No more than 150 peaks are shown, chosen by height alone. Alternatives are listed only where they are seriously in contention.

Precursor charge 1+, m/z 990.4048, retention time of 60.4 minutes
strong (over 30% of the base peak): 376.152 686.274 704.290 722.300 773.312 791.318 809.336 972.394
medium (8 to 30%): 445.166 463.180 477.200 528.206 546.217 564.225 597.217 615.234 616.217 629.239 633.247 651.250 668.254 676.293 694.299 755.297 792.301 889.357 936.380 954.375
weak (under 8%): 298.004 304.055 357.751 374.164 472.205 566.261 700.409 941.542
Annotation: y6+ 629.24, y7+ +Y 792.30, y8+ +P 889.36, b4+ 477.20, b5+ +S 564.23, b6+ +S 651.25, b7+ +A 722.30, b8+ +S 809.34, b5-H2O+ 546.22, b6-H2O+ 633.25, b7-H2O+ 704.29, b8-H2O+ 791.32, a7+ 694.30, precursor-H2O+ 972.39, PYD internal 376.15, PYDS internal 463.18
Candidate peptides:
  TPYDSSASY, 99%
Modifications: none | Theoretical neutral mass: 989.3978 Da | Bond coverage: 8 of 8 | Protein match: DNA-binding protein Ikaros (IKZF1, Q13422) | Taxon: Homo sapiens | Residues the ladder does not order: none

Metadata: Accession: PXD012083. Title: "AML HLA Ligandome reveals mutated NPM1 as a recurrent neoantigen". The sample was prepared from Homo sapiens. Sample details: material: peripheral blood mononuclear cells; clinical group: acute myeloid leukemia; extract: HLA-bound peptides (immunoprecipitation). Was there a digestion step? No, the peptides were measured without protease treatment. Fragmentation mode: CID.